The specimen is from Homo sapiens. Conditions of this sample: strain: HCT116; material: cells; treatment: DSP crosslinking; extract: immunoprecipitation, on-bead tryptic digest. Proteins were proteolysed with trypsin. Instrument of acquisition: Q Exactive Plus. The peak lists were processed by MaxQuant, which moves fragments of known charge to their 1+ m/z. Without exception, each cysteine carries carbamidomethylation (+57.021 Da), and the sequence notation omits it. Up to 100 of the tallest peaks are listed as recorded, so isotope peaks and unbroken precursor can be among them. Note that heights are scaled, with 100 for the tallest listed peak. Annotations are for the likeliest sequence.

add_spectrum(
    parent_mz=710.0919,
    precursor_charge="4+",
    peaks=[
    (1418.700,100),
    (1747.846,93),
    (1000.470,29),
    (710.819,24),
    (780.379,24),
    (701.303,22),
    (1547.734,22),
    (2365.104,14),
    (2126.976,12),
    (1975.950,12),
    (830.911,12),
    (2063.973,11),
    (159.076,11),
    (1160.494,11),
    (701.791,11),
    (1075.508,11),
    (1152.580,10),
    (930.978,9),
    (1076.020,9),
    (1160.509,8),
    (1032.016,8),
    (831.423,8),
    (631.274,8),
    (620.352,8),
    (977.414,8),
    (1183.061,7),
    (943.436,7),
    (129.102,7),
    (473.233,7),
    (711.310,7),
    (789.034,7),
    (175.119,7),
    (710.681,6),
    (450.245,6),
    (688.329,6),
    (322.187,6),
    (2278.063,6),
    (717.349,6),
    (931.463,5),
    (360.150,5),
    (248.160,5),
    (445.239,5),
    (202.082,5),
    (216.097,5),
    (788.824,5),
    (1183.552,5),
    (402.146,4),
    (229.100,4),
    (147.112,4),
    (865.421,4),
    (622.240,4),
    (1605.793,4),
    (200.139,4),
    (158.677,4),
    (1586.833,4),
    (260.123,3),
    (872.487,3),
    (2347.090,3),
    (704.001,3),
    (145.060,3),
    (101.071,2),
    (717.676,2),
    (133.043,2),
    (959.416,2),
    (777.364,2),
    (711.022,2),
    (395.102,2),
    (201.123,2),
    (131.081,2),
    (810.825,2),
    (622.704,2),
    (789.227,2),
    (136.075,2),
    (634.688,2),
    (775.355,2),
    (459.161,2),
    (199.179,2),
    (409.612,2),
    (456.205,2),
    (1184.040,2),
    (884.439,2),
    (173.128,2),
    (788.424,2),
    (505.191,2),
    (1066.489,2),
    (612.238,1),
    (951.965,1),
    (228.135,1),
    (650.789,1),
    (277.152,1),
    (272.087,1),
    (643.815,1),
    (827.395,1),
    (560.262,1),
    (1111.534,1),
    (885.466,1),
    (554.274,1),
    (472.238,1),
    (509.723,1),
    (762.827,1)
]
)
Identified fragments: 147.112 y1, 248.160 y2, 884.439 y7, 1547.734 y12, 830.911 y13++, 554.274 y13+++, 1747.846 y14, 930.978 y15++, 1975.950 y16, 1075.508 y18++, 717.349 y18+++, 2278.063 y20, 2365.104 y21, 1183.061 y21++, 789.034 y21+++, 159.076 b2, 360.150 b4, 473.233 b5, 560.262 b6, 688.329 b8, 775.355 b9, 977.414 b11, 129.102 y1-H2O, 643.815 y10-NH3++, 865.421 y14-H2O++, 1066.489 y18-H2O++, 2347.090 y21-H2O, 456.205 b5-NH3, 959.416 b11-H2O, 1160.509 b13-NH3, 131.081 a2, 445.239 a5, 145.060 internal GS, 173.128 internal IS-CO, 200.139 internal NI-CO, 201.123 internal IS, 202.082 internal SN, 216.097 internal SGA, 228.135 internal NI, 101.071 immonium Q, 136.075 immonium Y, 1183.552 y21++ isotope
First choice: TGSNISGASSDISLDEQYKHQLEETK (very high)
Modifications: none; Precursor mass error: +0.8 ppm; Cleavages seen: 14 of 25; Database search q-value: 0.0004; Protein's organism: Homo sapiens; Observed mass: 2836.338 Da; Residues the ladder does not order: T1-G2, S3-N4, G7-A8, D15-K19, H20-E24